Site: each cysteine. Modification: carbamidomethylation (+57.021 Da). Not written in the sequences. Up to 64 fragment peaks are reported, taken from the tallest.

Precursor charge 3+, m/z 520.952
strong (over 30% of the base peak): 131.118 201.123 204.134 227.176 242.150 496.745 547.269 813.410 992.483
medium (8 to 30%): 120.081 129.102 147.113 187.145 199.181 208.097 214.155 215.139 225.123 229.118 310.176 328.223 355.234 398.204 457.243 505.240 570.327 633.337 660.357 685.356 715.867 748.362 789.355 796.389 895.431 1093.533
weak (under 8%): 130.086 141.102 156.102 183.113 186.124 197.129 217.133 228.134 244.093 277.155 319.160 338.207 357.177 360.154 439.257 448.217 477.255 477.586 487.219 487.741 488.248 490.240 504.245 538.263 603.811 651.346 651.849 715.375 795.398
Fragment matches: F immonium (120.081), y1-18 (129.102), y1-17 (130.086), y1 (147.113), y2-18 (186.124), int(LT-28) (187.145), int(LT-18) (197.129), int(LL-28) (199.181), y2 (204.134), a2 (214.155), int(LT) (215.139), b2-17 (225.123), int(LL) (227.176), b2 (242.150), y3 (319.160), int(LLT) (328.223), b3-17 (338.207), b3 (355.234), int(PFD) (360.154), y7(2+) (448.217), y8-18(2+) (487.741), int(PFDK) (488.248), y8(2+) (496.745), y4 (505.240), y9-18(2+) (538.263), y9(2+) (547.269), y10(2+) (603.811), y5 (633.337), y11-18(2+) (651.346), y11-18(2+) isotope (651.849), y11(2+) (660.357), y12-18(2+) (715.375), y12-17(2+) (715.867), y6 (748.362), int(PFDKWD) (789.355), y7 (895.431), y8 (992.483), y9 (1093.533)
Likeliest peptide: LQLLTPFDKWDGK [99%]
Molecular formula: C74H113N17O20
Matched intensity: 62%
Cleavages seen: 11 of 12
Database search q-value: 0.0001
From protein: Aconitate hydratase, mitochondrial (PSYICH_LOCUS15597, A0A9P0GMS2)
Residues: 571-583
Organism: Psylliodes chrysocephalus
Observed mass: 1559.834 Da

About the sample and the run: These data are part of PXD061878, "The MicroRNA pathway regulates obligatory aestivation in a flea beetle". organism=Psylliodes chrysocephalus. The sample: material: whole body, adult females (pool of 4). Digestion enzyme: trypsin. Instrument and fragmentation method: Q Exactive, HCD.